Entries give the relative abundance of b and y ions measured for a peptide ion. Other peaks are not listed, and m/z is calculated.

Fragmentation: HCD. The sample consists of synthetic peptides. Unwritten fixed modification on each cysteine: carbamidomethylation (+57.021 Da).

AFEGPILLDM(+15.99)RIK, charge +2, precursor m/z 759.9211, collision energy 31
mz: 147.113, abundance: 13, assignment: y1+
mz: 219.113, abundance: 76, assignment: b2+
mz: 260.197, abundance: 3, assignment: y2+
mz: 348.155, abundance: 9, assignment: b3+
mz: 405.177, abundance: 13, assignment: b4+
mz: 416.298, abundance: 8, assignment: y3+
mz: 452.768, abundance: 8, assignment: y7++
mz: 502.230, abundance: 3, assignment: b5+
mz: 509.310, abundance: 2, assignment: y8++
mz: 557.836, abundance: 55, assignment: y9++
mz: 563.333, abundance: 55, assignment: y4+
mz: 586.347, abundance: 100, assignment: y10++
mz: 615.314, abundance: 15, assignment: b6+
mz: 650.868, abundance: 53, assignment: y11++
mz: 678.360, abundance: 43, assignment: y5+
mz: 724.403, abundance: 14, assignment: y12++
mz: 791.444, abundance: 74, assignment: y6+
mz: 904.528, abundance: 67, assignment: y7+
mz: 956.509, abundance: 3, assignment: b9+
mz: 1017.612, abundance: 14, assignment: y8+
mz: 1114.665, abundance: 42, assignment: y9+
mz: 1171.687, abundance: 44, assignment: y10+
mz: 1300.729, abundance: 22, assignment: y11+

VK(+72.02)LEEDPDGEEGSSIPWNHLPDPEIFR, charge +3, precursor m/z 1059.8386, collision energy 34
mz: 175.119, abundance: 16, assignment: y1+
mz: 300.192, abundance: 53, assignment: b2+
mz: 413.276, abundance: 17, assignment: b3+
mz: 435.271, abundance: 6, assignment: y3+
mz: 542.318, abundance: 4, assignment: b4+
mz: 661.367, abundance: 100, assignment: y5+
mz: 760.886, abundance: 10, assignment: y12++
mz: 776.394, abundance: 3, assignment: y6+
mz: 786.388, abundance: 4, assignment: b6+
mz: 873.446, abundance: 33, assignment: y7+
mz: 932.971, abundance: 3, assignment: y16++
mz: 986.531, abundance: 10, assignment: y8+
mz: 1090.524, abundance: 5, assignment: y19++
mz: 1123.589, abundance: 5, assignment: y9+
mz: 1196.564, abundance: 10, assignment: y21++
mz: 1237.632, abundance: 5, assignment: y10+
mz: 1423.712, abundance: 5, assignment: y11+
mz: 1439.662, abundance: 3, assignment: y25++
mz: 1520.765, abundance: 37, assignment: y12+
mz: 1633.849, abundance: 4, assignment: y13+

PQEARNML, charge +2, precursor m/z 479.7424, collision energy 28
mz: 132.102, abundance: 13, assignment: y1+
mz: 226.119, abundance: 32, assignment: b2+
mz: 263.142, abundance: 3, assignment: y2+
mz: 348.675, abundance: 6, assignment: b6++
mz: 355.161, abundance: 6, assignment: b3+
mz: 414.195, abundance: 13, assignment: b7++
mz: 431.216, abundance: 6, assignment: y7++
mz: 533.286, abundance: 4, assignment: y4+
mz: 604.324, abundance: 22, assignment: y5+
mz: 696.342, abundance: 5, assignment: b6+
mz: 733.366, abundance: 100, assignment: y6+
mz: 861.425, abundance: 67, assignment: y7+

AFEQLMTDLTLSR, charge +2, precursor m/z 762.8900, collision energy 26
mz: 175.119, abundance: 4, assignment: y1+
mz: 219.113, abundance: 26, assignment: b2+
mz: 262.151, abundance: 11, assignment: y2+
mz: 348.155, abundance: 16, assignment: b3+
mz: 375.235, abundance: 10, assignment: y3+
mz: 468.745, abundance: 3, assignment: y8++
mz: 476.214, abundance: 19, assignment: b4+
mz: 476.283, abundance: 16, assignment: y4+
mz: 589.298, abundance: 24, assignment: b5+
mz: 589.367, abundance: 10, assignment: y5+
mz: 653.837, abundance: 7, assignment: y11++
mz: 704.394, abundance: 23, assignment: y6+
mz: 720.339, abundance: 10, assignment: b6+
mz: 727.371, abundance: 2, assignment: y12++
mz: 805.441, abundance: 64, assignment: y7+
mz: 821.386, abundance: 2, assignment: b7+
mz: 936.482, abundance: 100, assignment: y8+
mz: 1049.566, abundance: 45, assignment: y9+
mz: 1150.545, abundance: 2, assignment: b10+
mz: 1177.625, abundance: 19, assignment: y10+
mz: 1306.667, abundance: 11, assignment: y11+

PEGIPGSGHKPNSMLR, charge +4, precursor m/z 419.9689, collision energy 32
mz: 175.119, abundance: 22, assignment: y1+
mz: 227.103, abundance: 24, assignment: b2+
mz: 284.124, abundance: 43, assignment: b3+
mz: 288.203, abundance: 15, assignment: y2+
mz: 328.180, abundance: 8, assignment: y8+++
mz: 347.187, abundance: 6, assignment: y9+++
mz: 359.189, abundance: 8, assignment: y6++
mz: 376.198, abundance: 10, assignment: y10+++
mz: 395.205, abundance: 2, assignment: y11+++
mz: 397.208, abundance: 56, assignment: b4+
mz: 419.243, abundance: 8, assignment: y3+
mz: 420.211, abundance: 66, assignment: b13+++
mz: 423.237, abundance: 8, assignment: y7++
mz: 427.556, abundance: 37, assignment: y12+++
mz: 480.749, abundance: 6, assignment: b10++
mz: 491.766, abundance: 9, assignment: y8++
mz: 506.276, abundance: 13, assignment: y4+
mz: 520.277, abundance: 14, assignment: y9++
mz: 527.272, abundance: 2, assignment: y15+++
mz: 551.282, abundance: 8, assignment: b6+
mz: 563.793, abundance: 18, assignment: y10++
mz: 592.304, abundance: 47, assignment: y11++
mz: 620.318, abundance: 8, assignment: y5+
mz: 640.830, abundance: 40, assignment: y12++
mz: 717.371, abundance: 100, assignment: y6+
mz: 845.466, abundance: 18, assignment: y7+
mz: 960.490, abundance: 2, assignment: b10+

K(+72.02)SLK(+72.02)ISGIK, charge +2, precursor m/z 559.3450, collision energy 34
mz: 147.113, abundance: 43, assignment: y1+
mz: 260.197, abundance: 12, assignment: y2+
mz: 288.155, abundance: 33, assignment: b2+
mz: 317.218, abundance: 12, assignment: y3+
mz: 401.239, abundance: 43, assignment: b3+
mz: 404.250, abundance: 53, assignment: y4+
mz: 415.771, abundance: 3, assignment: y7++
mz: 517.334, abundance: 44, assignment: y5+
mz: 601.356, abundance: 14, assignment: b4+
mz: 717.451, abundance: 49, assignment: y6+
mz: 830.535, abundance: 77, assignment: y7+
mz: 858.493, abundance: 2, assignment: b7+
mz: 917.567, abundance: 100, assignment: y8+

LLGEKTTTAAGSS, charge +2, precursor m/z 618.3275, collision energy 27
mz: 106.050, abundance: 13, assignment: y1+
mz: 193.082, abundance: 65, assignment: y2+
mz: 227.175, abundance: 79, assignment: b2+
mz: 250.103, abundance: 25, assignment: y3+
mz: 284.197, abundance: 8, assignment: b3+
mz: 321.140, abundance: 18, assignment: y4+
mz: 392.178, abundance: 9, assignment: y5+
mz: 412.211, abundance: 100, assignment: y9++
mz: 413.239, abundance: 11, assignment: b4+
mz: 458.261, abundance: 15, assignment: b9++
mz: 493.225, abundance: 4, assignment: y6+
mz: 493.779, abundance: 24, assignment: b10++
mz: 505.243, abundance: 3, assignment: y11++
mz: 522.290, abundance: 44, assignment: b11++
mz: 541.334, abundance: 5, assignment: b5+
mz: 561.786, abundance: 6, assignment: y12++
mz: 565.806, abundance: 28, assignment: b12++
mz: 642.382, abundance: 5, assignment: b6+
mz: 743.430, abundance: 7, assignment: b7+
mz: 823.416, abundance: 6, assignment: y9+
mz: 844.477, abundance: 17, assignment: b8+
mz: 915.515, abundance: 62, assignment: b9+
mz: 986.552, abundance: 73, assignment: b10+
mz: 1009.480, abundance: 97, assignment: y11+
mz: 1043.573, abundance: 58, assignment: b11+
mz: 1122.564, abundance: 5, assignment: y12+
mz: 1130.605, abundance: 4, assignment: b12+

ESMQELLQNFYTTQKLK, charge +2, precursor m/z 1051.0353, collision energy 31
mz: 147.113, abundance: 22, assignment: y1+
mz: 217.082, abundance: 15, assignment: b2+
mz: 260.197, abundance: 33, assignment: y2+
mz: 348.122, abundance: 11, assignment: b3+
mz: 388.292, abundance: 30, assignment: y3+
mz: 476.181, abundance: 48, assignment: b4+
mz: 516.350, abundance: 22, assignment: y4+
mz: 605.224, abundance: 56, assignment: b5+
mz: 617.398, abundance: 37, assignment: y5+
mz: 718.308, abundance: 48, assignment: b6+
mz: 718.446, abundance: 67, assignment: y6+
mz: 748.927, abundance: 7, assignment: y12++
mz: 831.392, abundance: 26, assignment: b7+
mz: 877.478, abundance: 15, assignment: y14++
mz: 881.509, abundance: 67, assignment: y7+
mz: 942.998, abundance: 19, assignment: y15++
mz: 959.450, abundance: 15, assignment: b8+
mz: 1028.578, abundance: 44, assignment: y8+
mz: 1142.620, abundance: 100, assignment: y9+
mz: 1220.562, abundance: 15, assignment: b10+
mz: 1270.679, abundance: 100, assignment: y10+
mz: 1383.763, abundance: 93, assignment: y11+
mz: 1496.847, abundance: 44, assignment: y12+
mz: 1625.890, abundance: 15, assignment: y13+

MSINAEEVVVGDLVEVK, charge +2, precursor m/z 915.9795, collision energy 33
mz: 147.113, abundance: 16, assignment: y1+
mz: 219.080, abundance: 37, assignment: b2+
mz: 246.181, abundance: 30, assignment: y2+
mz: 332.164, abundance: 8, assignment: b3+
mz: 375.224, abundance: 34, assignment: y3+
mz: 446.207, abundance: 15, assignment: b4+
mz: 474.292, abundance: 29, assignment: y4+
mz: 517.244, abundance: 22, assignment: b5+
mz: 587.376, abundance: 38, assignment: y5+
mz: 646.286, abundance: 6, assignment: b6+
mz: 702.403, abundance: 15, assignment: y6+
mz: 759.425, abundance: 97, assignment: y7+
mz: 775.329, abundance: 9, assignment: b7+
mz: 858.493, abundance: 88, assignment: y8+
mz: 874.398, abundance: 7, assignment: b8+
mz: 957.562, abundance: 100, assignment: y9+
mz: 973.466, abundance: 5, assignment: b9+
mz: 1056.630, abundance: 61, assignment: y10+
mz: 1072.534, abundance: 3, assignment: b10+
mz: 1185.672, abundance: 61, assignment: y11+
mz: 1244.583, abundance: 2, assignment: b12+
mz: 1314.715, abundance: 57, assignment: y12+
mz: 1385.752, abundance: 37, assignment: y13+
mz: 1499.795, abundance: 30, assignment: y14+
mz: 1612.879, abundance: 2, assignment: y15+

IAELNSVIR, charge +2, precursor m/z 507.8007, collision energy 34
mz: 175.119, abundance: 33, assignment: y1+
mz: 185.128, abundance: 50, assignment: b2+
mz: 288.203, abundance: 13, assignment: y2+
mz: 314.171, abundance: 17, assignment: b3+
mz: 387.271, abundance: 9, assignment: y3+
mz: 474.303, abundance: 19, assignment: y4+
mz: 588.346, abundance: 52, assignment: y5+
mz: 701.430, abundance: 62, assignment: y6+
mz: 830.473, abundance: 98, assignment: y7+
mz: 901.510, abundance: 100, assignment: y8+

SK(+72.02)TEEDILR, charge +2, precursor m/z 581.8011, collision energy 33
mz: 175.119, abundance: 29, assignment: y1+
mz: 288.155, abundance: 24, assignment: b2+
mz: 288.203, abundance: 15, assignment: y2+
mz: 389.203, abundance: 10, assignment: b3+
mz: 401.287, abundance: 14, assignment: y3+
mz: 516.314, abundance: 22, assignment: y4+
mz: 645.357, abundance: 14, assignment: y5+
mz: 774.399, abundance: 26, assignment: y6+
mz: 875.447, abundance: 100, assignment: y7+

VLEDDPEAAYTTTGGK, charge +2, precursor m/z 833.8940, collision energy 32
mz: 147.113, abundance: 2, assignment: y1+
mz: 204.134, abundance: 3, assignment: y2+
mz: 213.160, abundance: 50, assignment: b2+
mz: 261.156, abundance: 9, assignment: y3+
mz: 342.202, abundance: 8, assignment: b3+
mz: 362.203, abundance: 12, assignment: y4+
mz: 457.229, abundance: 6, assignment: b4+
mz: 463.251, abundance: 17, assignment: y5+
mz: 548.269, abundance: 23, assignment: y11++
mz: 564.299, abundance: 25, assignment: y6+
mz: 572.256, abundance: 14, assignment: b5+
mz: 605.783, abundance: 1, assignment: y12++
mz: 727.362, abundance: 30, assignment: y7+
mz: 798.399, abundance: 29, assignment: y8+
mz: 869.436, abundance: 30, assignment: y9+
mz: 998.479, abundance: 12, assignment: y10+
mz: 1095.532, abundance: 100, assignment: y11+
mz: 1210.559, abundance: 16, assignment: y12+
mz: 1325.586, abundance: 23, assignment: y13+
mz: 1454.628, abundance: 19, assignment: y14+

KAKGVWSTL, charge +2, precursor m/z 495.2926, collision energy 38
mz: 132.102, abundance: 78, assignment: y1+
mz: 200.139, abundance: 20, assignment: b2+
mz: 233.150, abundance: 100, assignment: y2+
mz: 320.182, abundance: 3, assignment: y3+
mz: 328.234, abundance: 30, assignment: b3+
mz: 335.705, abundance: 4, assignment: b6++
mz: 379.221, abundance: 4, assignment: b7++
mz: 385.256, abundance: 7, assignment: b4+
mz: 429.745, abundance: 5, assignment: b8++
mz: 484.324, abundance: 40, assignment: b5+
mz: 506.261, abundance: 2, assignment: y4+
mz: 670.404, abundance: 36, assignment: b6+
mz: 757.436, abundance: 26, assignment: b7+
mz: 790.446, abundance: 4, assignment: y7+
mz: 858.483, abundance: 12, assignment: b8+
mz: 861.483, abundance: 4, assignment: y8+